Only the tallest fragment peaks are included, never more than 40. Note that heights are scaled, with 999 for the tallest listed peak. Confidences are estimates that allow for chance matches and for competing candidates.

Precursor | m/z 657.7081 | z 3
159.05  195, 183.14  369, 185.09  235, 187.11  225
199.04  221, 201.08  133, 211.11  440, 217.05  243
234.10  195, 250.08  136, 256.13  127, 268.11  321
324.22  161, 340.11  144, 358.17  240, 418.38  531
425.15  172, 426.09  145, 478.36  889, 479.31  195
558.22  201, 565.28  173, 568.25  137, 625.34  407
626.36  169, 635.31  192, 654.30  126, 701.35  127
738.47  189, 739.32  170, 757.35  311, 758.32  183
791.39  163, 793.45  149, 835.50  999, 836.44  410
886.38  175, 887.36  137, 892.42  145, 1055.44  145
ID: LK(+8.01)QEQGVESEPLFPILK(+8.01) (99%)
Modified residues: a heavy SILAC label on K2 and a heavy SILAC label on K17 | Formula: C78[13C]12H147N17[15N]4O27 | Calculated monoisotopic mass: 1970.1059 Da | Backbone bonds with an ion: 8 of 16 | Precursor neutral mass: 1970.102 Da | Order not fixed by the main ion series: L1-K2, Q3-Q5, G6-V7, E8-E10, P14-I15, L16-K17
Explained peaks:
- b2, 250.08
- y2, 268.11
- y7++, 418.38
- y4, 478.36
- y5, 625.34
- y5 13C, 626.36
- b5, 635.31
- y6, 738.47
- b7, 791.39
- y7, 835.50
- y7 13C, 836.44

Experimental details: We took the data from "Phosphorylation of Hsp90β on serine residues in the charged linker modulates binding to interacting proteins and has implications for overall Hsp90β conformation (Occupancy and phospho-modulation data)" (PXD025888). Source organism: Homo sapiens. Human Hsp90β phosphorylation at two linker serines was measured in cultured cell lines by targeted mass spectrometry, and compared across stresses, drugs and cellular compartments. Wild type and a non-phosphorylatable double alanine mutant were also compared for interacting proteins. Spectra were acquired on Orbitrap Fusion. Fragment m/z values are accurate only to about 0.5.